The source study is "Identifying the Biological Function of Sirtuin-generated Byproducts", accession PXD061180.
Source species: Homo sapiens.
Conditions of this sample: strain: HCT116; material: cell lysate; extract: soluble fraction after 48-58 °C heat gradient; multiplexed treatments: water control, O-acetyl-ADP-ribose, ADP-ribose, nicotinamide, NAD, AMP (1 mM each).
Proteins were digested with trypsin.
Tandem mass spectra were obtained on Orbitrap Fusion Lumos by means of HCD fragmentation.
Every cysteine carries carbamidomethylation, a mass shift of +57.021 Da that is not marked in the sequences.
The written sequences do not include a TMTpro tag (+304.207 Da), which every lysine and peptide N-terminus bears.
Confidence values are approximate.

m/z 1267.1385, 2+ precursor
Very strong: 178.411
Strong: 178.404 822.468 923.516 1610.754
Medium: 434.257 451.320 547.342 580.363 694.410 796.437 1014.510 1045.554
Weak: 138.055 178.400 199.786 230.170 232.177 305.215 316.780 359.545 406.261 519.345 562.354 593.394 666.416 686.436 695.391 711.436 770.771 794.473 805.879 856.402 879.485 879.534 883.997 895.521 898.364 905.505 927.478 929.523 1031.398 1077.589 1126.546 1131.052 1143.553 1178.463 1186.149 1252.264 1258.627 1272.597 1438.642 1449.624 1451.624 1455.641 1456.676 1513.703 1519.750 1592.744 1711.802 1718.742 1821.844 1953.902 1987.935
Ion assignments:
y12	1610.754
b5	923.516
b4	822.468
b1	434.257
b2	547.342
b3	694.410
y2	580.363
y1	451.320
y6	1014.510
y4	796.437
a5	895.521
y11	1513.703
b5-H2O	905.505
b14-NH3	1821.844
a4	794.473
y12-H2O	1592.744
y13	1711.802
y7	1143.553
y10	1456.676
y3	695.391
p-NH3^2	1258.627
cleaved tag	305.215
y5	927.478
y12^2	805.879
a3	666.416
b7	1077.589
y8	1272.597
a1	406.261
y2-H2O	562.354
a2	519.345
y13^2	856.402
b15	1953.902
b11	1519.750
ID: ELFQTPGPSEESMTDEK (confidence 0.99)
PTMs: only the fixed ones; Molecular formula: C97[13C]14H175N21[15N]4O39S; Calculated mass: 2532.2551 Da; Precursor mass error: +2.9 ppm; Explained intensity: 61%; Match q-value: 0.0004; Source protein: Proliferation marker protein Ki-67 (MKI67, P46013); Location: 1107-1123; Protein's organism: Homo sapiens; Precursor neutral mass: 2532.262 Da